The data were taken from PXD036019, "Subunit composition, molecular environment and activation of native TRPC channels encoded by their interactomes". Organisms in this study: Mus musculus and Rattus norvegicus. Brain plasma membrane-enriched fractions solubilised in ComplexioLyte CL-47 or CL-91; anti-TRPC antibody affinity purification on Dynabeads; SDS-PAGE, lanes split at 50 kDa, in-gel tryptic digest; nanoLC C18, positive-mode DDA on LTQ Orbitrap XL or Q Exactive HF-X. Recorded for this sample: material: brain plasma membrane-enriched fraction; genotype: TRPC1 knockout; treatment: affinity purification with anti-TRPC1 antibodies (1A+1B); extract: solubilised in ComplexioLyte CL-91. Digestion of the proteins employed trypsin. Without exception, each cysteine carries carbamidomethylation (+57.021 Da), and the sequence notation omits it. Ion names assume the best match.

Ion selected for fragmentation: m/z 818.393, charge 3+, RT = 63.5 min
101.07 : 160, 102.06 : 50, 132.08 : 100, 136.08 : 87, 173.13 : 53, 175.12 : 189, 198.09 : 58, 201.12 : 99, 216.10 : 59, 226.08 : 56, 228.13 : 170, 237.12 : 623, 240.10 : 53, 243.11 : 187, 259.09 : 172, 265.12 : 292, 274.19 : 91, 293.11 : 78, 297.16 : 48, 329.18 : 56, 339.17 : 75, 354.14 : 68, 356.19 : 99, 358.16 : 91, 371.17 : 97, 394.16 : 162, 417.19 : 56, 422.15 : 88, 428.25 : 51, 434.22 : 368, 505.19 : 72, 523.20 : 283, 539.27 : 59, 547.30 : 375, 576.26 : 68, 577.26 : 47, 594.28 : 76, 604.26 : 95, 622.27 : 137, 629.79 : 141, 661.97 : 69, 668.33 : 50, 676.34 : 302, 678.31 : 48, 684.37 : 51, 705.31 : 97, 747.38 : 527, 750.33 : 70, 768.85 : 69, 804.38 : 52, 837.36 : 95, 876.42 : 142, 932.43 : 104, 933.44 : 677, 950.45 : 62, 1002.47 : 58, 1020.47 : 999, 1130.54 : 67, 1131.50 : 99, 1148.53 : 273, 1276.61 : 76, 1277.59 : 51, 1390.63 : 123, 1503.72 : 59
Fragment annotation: 175.12 [y1] | 274.19 [y2] | 434.22 [y3] | 547.30 [y4] | 676.34 [y5] | 747.38 [y6] | 876.42 [y7] | 933.44 [y8] | 1020.47 [y9] | 1148.53 [y10] | 1276.61 [y11] | 1390.63 [y12] | 1503.72 [y13] | 265.12 [b2] | 394.16 [b3] | 523.20 [b4] | 622.27 [b5] | 750.33 [b6] | 837.36 [b7] | 950.45 [b8] | 417.19 [y3-NH3] | 1002.47 [y9-H2O] | 1130.54 [y10-H2O] | 1131.50 [y10-NH3] | 629.79 [y11-H2O 2+] | 505.19 [b4-H2O] | 604.26 [b5-H2O] | 932.43 [b8-H2O] | 237.12 [a2] | 594.28 [a5] | 173.13 [int. SI-CO] | 198.09 [int. QS-H2O] | 201.12 [int. SI] | 216.10 [int. QS] | 228.13 [int. VQ] | 243.11 [int. NQ] | 259.09 [int. EE] | 293.11 [int. YE] | 329.18 [int. QSI] | 356.19 [int. INQ] | 358.16 [int. EEV] | 371.17 [int. NQQ] | 422.15 [int. YEE] | 428.25 [int. VQSI] | 101.07 [Q immonium] | 102.06 [E immonium] | 136.08 [Y immonium] | 1277.59 [y11 iso1]
Possible sequences:
* TYEEVQSIINQQSGEAEICVR (very strong, 99%)
Modified residues: only the fixed ones
Formula: C102H165N29O39S
Monoisotopic mass: 2452.1540 Da
Cleavages seen: 19 of 20
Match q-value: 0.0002
Residues whose order the peaks leave open: T1-Y2